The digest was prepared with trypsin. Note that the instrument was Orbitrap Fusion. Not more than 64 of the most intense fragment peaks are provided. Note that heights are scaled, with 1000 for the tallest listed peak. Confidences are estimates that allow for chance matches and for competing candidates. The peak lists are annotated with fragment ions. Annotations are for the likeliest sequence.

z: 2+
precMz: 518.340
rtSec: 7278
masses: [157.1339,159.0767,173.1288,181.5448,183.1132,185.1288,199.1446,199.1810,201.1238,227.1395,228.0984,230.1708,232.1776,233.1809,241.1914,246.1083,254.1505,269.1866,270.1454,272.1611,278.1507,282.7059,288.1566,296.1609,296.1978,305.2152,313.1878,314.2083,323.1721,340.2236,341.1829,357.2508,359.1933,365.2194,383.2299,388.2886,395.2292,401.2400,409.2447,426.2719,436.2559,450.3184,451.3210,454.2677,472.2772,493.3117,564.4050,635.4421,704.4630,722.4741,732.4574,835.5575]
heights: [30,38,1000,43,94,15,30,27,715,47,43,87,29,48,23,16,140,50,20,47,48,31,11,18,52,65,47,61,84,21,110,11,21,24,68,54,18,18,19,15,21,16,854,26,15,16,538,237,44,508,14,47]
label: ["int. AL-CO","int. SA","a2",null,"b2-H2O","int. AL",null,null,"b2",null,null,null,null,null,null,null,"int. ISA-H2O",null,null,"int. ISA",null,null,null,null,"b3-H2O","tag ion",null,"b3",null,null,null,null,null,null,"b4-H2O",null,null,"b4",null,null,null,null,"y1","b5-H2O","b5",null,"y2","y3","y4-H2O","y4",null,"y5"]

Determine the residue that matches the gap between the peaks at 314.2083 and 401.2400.
It works out to 87.0317, which fits serine (S) (residue mass 87.0320).

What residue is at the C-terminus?
Lysine (K)

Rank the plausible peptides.
SLISALK[+304.2071]
Estimated probability: 98%

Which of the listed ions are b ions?
b2, b3, b4 and b5.

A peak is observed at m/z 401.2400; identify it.
m/z 401.2400 represents b4, namely the first 4 residues (SLIS), charge 1+.

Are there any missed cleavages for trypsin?
None present.